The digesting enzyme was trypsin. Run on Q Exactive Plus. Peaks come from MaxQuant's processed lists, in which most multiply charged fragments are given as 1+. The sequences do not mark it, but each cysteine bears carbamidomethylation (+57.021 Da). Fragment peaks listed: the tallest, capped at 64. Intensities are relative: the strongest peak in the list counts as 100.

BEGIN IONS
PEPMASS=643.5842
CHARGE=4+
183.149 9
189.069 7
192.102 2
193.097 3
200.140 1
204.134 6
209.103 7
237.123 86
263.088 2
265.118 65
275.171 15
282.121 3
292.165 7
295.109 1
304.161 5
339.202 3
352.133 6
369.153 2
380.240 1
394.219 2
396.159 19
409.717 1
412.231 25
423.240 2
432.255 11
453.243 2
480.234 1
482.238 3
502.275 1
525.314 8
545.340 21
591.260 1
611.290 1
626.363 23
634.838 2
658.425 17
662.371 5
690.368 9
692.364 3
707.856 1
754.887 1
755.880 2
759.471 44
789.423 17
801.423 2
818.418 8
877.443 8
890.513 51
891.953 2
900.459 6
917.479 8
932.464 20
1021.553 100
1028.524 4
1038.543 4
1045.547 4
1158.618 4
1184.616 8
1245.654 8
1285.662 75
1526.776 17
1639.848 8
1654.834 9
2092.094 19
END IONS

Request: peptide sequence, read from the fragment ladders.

The precursor has m/z 643.5842 and charge 4+, which gives a neutral mass of 2570.308 Da.

Reading the y ions from the C-terminus, with water plus a proton (19.018) as the start:
y2 204.134: +185.116 = perhaps G + K (order unknown)
y3 275.171: +71.037 = A
y4 412.231: +137.060 = H
y5 525.314: +113.083 = L/I
y6 626.363: +101.049 = T
y7 789.423: +163.060 = Y
y8 917.479: +128.056 = Q
y10 1158.618: +241.139 = perhaps L/I + Q (order unknown)
y11 1245.654: +87.036 = S
y? 1639.848: +394.194 = a stretch that the mass alone does not identify
y? 2092.094: +452.246 = a stretch that the mass alone does not identify
Intact peptide (MH+) less the final y ion: 479.22 = a stretch that the mass alone does not identify

With a proton (1.007) as the starting point, the b ladder from the N-terminus reads:
b2 189.069: +188.062 = perhaps G + M, or S + T (order unknown)
b3 352.133: +163.064 = Y
b4 480.234: +128.101 = K
b6 690.368: +210.134 = perhaps L/I + P (order unknown)
b7 818.418: +128.050 = Q
b8 932.464: +114.046 = N
b9 1045.547: +113.083 = L/I
b? 1526.776: +481.229 = a stretch that the mass alone does not identify
b? 1654.834: +128.058 = Q

Joining the ladders at b 1045.547 and y 1245.654: 281.12 = a stretch that the mass alone does not identify
Joining the ladders at b 1526.776 and y 1158.618: 113.07 = L/I

Combined: [gap 188.062]YK[gap 210.134]QNL[gap 281.12]SLQQYTLHA[gap 185.116]. These steps give only the mass of each gap. I and L are not distinguished.

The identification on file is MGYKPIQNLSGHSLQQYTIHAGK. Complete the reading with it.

Gap 188.062 -> MG (188.062)
Gap 210.134 -> PI (210.137)
Gap 281.12 -> SGH (281.112)
Gap 185.116 -> GK (185.116)
The whole peptide comes to 2570.306 Da, against 2570.308 measured.

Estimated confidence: secure, 99%
Peaks accounted for:
412.231,y4+
626.363,y6+
932.464,b8+
2092.094,y19+
1526.776,b14+
789.423,y7+
275.171,y3+
690.368,b6+
1654.834,b15+
525.314,y5+
818.418,b7+
917.479,y8+
1245.654,y11+
877.443,y16++
1639.848,y15+
189.069,b2+
204.134,y2+
900.459,y8-NH3+
352.133,b3+
662.371,a6+
1045.547,b9+
1158.618,y10+
1028.524,b9-NH3+
282.121,internal-SGH
339.202,internal-PIQ
891.953,b16++
369.153,internal-SGHS
453.243,internal-PIQN
394.219,y4-H2O+
754.887,b14-H2O++
480.234,b4+
409.717,b7++